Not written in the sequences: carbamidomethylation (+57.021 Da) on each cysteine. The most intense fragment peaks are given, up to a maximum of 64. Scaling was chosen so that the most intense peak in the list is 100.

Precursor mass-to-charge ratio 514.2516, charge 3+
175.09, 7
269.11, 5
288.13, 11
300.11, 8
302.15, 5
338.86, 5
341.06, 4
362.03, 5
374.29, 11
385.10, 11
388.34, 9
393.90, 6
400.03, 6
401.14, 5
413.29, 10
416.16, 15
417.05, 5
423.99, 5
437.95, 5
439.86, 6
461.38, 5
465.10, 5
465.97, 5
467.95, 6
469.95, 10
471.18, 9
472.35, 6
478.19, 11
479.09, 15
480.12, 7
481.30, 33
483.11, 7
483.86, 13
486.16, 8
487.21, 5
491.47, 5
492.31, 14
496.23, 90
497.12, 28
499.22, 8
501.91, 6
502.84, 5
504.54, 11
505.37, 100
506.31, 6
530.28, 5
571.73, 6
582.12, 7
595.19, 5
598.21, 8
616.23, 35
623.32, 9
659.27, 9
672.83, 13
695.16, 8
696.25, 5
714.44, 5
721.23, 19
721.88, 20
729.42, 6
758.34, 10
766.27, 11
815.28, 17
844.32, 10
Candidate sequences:
1) VPDIHNVALM[Dioxidation]EDR | strong
Modified residues: dioxidation on M10 | Formula: C64H105N19O23S | Monoisotopic mass: 1539.7351 Da | Precursor mass error: -1.4 ppm | Explained intensity: 15% | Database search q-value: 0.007 | Protein match: Malate synthase G (glcB, P37330) | Position in protein: 620-632 | Protein's organism: Escherichia coli | Precursor neutral mass: 1539.733 Da | Order taken from the database: D3-N6, M10-D12
Ions assigned:
175.09, 7 (y1+)
269.11, 5 (?)
288.13, 11 (?)
300.11, 8 (?)
302.15, 5 (?)
338.86, 5 (b6++)
341.06, 4 (?)
362.03, 5 (?)
374.29, 11 (?)
385.10, 11 (?)
388.34, 9 (b7++)
393.90, 6 (?)
400.03, 6 (?)
401.14, 5 (?)
413.29, 10 (?)
416.16, 15 (?)
417.05, 5 (?)
423.99, 5 (?)
437.95, 5 (?)
439.86, 6 (?)
461.38, 5 (?)
465.10, 5 (?)
465.97, 5 (?)
467.95, 6 (?)
469.95, 10 (?)
471.18, 9 (?)
472.35, 6 (?)
478.19, 11 (?)
479.09, 15 (?)
480.12, 7 (?)
481.30, 33 (y12+++ or y8-H2O++)
483.11, 7 (?)
483.86, 13 (?)
486.16, 8 (?)
487.21, 5 (?)
491.47, 5 (?)
492.31, 14 (?)
496.23, 90 (?)
497.12, 28 (?)
499.22, 8 (?)
501.91, 6 (?)
502.84, 5 (?)
504.54, 11 (?)
505.37, 100 (?)
506.31, 6 (?)
530.28, 5 (?)
571.73, 6 (?)
582.12, 7 (y4+)
595.19, 5 (?)
598.21, 8 (?)
616.23, 35 (?)
623.32, 9 (?)
659.27, 9 (?)
672.83, 13 (y11++)
695.16, 8 (y5+)
696.25, 5 (?)
714.44, 5 (?)
721.23, 19 (y12++)
721.88, 20 (?)
729.42, 6 (?)
758.34, 10 (?)
766.27, 11 (y6+)
815.28, 17 (?)
844.32, 10 (?)

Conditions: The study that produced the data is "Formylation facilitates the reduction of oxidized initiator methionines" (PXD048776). Organism of origin: Escherichia coli. Sample conditions: method: C18 nanoLC, Orbitrap Fusion Lumos, positive mode, DDA CID. The digestion used trypsin. The spectra were recorded with CID fragmentation. MS2 resolution: low (0.5 m/z tolerance).